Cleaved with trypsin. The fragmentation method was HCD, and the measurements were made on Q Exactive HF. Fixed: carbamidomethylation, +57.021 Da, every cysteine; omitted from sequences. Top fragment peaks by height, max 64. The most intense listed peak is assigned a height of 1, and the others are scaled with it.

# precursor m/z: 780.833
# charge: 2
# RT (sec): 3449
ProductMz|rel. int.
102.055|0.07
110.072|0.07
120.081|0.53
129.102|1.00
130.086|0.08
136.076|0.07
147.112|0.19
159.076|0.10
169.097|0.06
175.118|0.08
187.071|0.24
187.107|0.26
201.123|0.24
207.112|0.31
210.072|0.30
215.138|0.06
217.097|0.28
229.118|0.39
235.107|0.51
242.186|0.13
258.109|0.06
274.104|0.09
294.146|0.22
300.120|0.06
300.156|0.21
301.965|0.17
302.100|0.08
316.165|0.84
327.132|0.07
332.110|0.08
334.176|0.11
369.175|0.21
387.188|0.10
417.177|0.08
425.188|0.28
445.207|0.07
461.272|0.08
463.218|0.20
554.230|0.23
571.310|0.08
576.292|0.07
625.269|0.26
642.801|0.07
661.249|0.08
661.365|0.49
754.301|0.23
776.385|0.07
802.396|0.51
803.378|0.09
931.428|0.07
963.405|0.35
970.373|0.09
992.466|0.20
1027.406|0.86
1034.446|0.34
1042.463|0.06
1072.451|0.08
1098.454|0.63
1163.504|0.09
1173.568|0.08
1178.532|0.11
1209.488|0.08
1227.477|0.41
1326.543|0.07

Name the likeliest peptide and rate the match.
FSVEAGSEEAEMM[+15.9949]K (0.95) or FSVEAGSEEAEM[+15.9949]MK (0.05)

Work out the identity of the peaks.
147.112 y1, 294.146 y2, 425.188 y3, 554.230 y4, 625.269 y5, 754.301 y6, 970.373 y8, 1027.406 y9, 1098.454 y10, 1227.477 y11, 1326.543 y12, 235.107 b2, 334.176 b3, 463.218 b4, 129.102 y1-H2O, 130.086 y1-NH3, 963.405 y9-CH4SO, 1034.446 y10-CH4SO, 1209.488 y11-H2O, 217.097 b2-H2O, 316.165 b3-H2O, 445.207 b4-H2O, 207.112 a2, 169.097 internal SV-H2O, 187.107 internal SV, 201.123 internal VE-CO, 229.118 internal VE, 258.109 internal EAG, 274.104 internal GSE, 300.156 internal VEA, 387.188 internal SVEA, 102.055 immonium E, 120.081 immonium F

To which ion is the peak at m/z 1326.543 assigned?
Peak m/z 1326.543 -> y12: the last 12 residues (VEAGSEEAEMMK), charge 1+.

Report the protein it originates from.
BURP domain protein RD22 (RD22, Q08298), residues 227 to 240 (other genes whose proteins hold it: 3).

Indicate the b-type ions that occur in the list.
b2, b3 and b4.

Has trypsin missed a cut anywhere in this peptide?
Zero missed sites.